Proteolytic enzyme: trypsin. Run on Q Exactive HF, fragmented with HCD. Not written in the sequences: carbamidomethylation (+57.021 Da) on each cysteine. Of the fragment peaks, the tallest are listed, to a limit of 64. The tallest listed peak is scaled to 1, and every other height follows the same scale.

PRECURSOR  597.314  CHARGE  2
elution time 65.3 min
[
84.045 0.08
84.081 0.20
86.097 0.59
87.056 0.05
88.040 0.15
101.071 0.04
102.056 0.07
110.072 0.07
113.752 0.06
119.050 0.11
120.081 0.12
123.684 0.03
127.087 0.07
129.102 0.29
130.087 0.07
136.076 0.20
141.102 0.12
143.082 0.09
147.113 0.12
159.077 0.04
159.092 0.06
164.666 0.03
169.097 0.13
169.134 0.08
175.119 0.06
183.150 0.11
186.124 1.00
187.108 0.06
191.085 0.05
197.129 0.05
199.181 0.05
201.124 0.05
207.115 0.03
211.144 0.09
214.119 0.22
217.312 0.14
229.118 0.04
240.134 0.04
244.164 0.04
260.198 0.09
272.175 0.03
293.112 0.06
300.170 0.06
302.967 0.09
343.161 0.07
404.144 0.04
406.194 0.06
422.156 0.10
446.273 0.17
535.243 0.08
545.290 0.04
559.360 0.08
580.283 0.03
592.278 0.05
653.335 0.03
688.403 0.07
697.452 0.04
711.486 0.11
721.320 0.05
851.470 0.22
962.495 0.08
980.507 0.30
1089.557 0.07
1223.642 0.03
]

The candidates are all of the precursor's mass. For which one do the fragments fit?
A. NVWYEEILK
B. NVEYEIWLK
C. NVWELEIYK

(B)

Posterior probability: 99%
Fragment annotation:
- 147.113: y1
- 260.198: y2
- 446.273: y3
- 559.360: y4
- 688.403: y5
- 851.470: y6
- 980.507: y7
- 214.119: b2
- 343.161: b3
- 129.102: y1-18
- 130.087: y1-17
- 962.495: y7-18
- 87.056: a1
- 186.124: a2
- 201.124: VE-28 internal
- 229.118: VE internal
- 272.175: IW-28 internal
- 293.112: EY internal
- 300.170: IW internal
- 404.144: EYE-18 internal
- 406.194: YEI internal
- 422.156: EYE internal
- 535.243: EYEI internal
- 592.278: YEIW internal
- 84.045: imm E-18
- 84.081: imm K-17
- 86.097: imm L/I
- 102.056: imm E
- 136.076: imm Y
- 159.092: imm W